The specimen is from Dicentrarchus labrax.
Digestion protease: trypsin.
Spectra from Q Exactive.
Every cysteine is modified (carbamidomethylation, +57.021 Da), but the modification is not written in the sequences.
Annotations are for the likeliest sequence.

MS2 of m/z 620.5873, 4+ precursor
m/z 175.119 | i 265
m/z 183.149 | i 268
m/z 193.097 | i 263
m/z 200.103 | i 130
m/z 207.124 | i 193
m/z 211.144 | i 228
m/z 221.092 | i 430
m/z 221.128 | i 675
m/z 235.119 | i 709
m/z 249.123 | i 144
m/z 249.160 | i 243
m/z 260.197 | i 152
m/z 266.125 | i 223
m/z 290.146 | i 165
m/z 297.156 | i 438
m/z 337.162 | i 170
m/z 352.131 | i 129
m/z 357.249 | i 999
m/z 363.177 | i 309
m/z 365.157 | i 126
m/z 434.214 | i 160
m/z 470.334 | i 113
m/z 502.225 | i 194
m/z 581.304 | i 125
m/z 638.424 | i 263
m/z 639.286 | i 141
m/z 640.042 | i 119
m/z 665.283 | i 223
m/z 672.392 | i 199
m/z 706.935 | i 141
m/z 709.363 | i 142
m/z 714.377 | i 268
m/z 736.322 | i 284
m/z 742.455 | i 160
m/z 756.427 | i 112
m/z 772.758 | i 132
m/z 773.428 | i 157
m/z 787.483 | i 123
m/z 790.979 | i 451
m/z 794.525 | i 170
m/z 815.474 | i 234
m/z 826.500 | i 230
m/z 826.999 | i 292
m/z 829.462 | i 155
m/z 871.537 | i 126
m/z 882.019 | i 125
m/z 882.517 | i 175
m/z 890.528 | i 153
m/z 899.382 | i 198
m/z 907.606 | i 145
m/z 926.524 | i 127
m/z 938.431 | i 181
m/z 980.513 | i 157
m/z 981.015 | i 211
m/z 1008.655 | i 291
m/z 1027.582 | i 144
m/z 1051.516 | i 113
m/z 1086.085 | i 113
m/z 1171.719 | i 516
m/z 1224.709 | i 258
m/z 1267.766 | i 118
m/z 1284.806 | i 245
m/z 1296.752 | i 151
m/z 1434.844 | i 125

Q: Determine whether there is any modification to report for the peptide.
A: None.

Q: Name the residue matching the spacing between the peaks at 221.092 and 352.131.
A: The spacing comes out at 131.039. That corresponds to methionine (M), residue mass 131.040.

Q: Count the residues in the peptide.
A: 22 residues in total.

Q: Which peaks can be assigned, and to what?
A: 260.197 is y2 +LK; 357.249 is y3 +P; 470.334 is y4 +L; 638.424 is y6 +PA; 794.525 is y7 +R; 907.606 is y8 +L; 1008.655 is y9 +T; 1171.719 is y10 +Y; 1284.806 is y11 +L; 706.935 is y12++ +Q; 742.455 is y13++ +A; 790.979 is y14++ +P; 826.500 is y15++ +A; 890.528 is y16++ +Q; 772.758 is y21+++; 221.092 is b2 +YG; 352.131 is b3 +M; 899.382 is b8; 1267.766 is y11-NH3; 882.019 is y16-NH3++; 193.097 is a2; 297.156 is QAP internal; 337.162 is HQA internal; 363.177 is PHQ internal; 434.214 is PHQA internal; 826.999 is y15++ 13C; 882.517 is y16-NH3++ 13C

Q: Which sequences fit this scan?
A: YGMNPHQAPAQLYTLRPALPLK [near certain, 99%]